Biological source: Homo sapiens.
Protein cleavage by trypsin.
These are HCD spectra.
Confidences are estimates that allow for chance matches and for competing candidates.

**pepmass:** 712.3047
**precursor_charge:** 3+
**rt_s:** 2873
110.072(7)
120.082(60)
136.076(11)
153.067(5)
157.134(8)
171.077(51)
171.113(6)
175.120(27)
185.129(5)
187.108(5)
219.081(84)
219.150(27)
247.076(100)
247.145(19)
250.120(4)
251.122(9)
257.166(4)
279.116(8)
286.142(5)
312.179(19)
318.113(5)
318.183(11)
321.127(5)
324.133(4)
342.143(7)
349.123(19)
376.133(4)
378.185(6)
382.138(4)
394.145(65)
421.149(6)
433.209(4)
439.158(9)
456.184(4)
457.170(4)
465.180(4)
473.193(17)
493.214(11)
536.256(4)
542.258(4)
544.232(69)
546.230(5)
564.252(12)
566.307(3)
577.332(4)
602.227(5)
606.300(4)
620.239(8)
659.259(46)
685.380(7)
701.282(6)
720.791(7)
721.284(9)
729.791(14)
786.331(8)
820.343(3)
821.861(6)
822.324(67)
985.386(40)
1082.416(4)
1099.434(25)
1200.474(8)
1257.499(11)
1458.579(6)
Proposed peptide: DMFVALGGSGTN[+0.9840]YYDAC[+57.0215]HR (0.50); DMFVALGGSGTNYYDAC[+57.0215]HR[+0.9840] (0.45)
Same sequence; the site is what is uncertain.
Measured neutral mass: 2133.892 Da
Marked peaks for the leading candidate:
ion	m/z
imm H	110.072
imm F	120.082
imm Y	136.076
int(AL-CO)	157.134
int(VA)	171.113
y1	175.120
int(AL)	185.129
a2	219.081
int(FV-CO)	219.150
b2	247.076
int(FV)	247.145
int(MF-CO)	251.122
int(MF)	279.116
y2	312.179
int(FVA)	318.183
y5-NH3++	321.127
b3-H2O	376.133
int(MFV)	378.185
b3	394.145
b4	493.214
a5	536.256
b5	564.252
y12++	701.282
y13-H2O++	720.791
y13-NH3++	721.284
y13++	729.791
y14++	786.331
y15++	821.861
y8	1099.434
y9	1200.474
y10	1257.499
y13	1458.579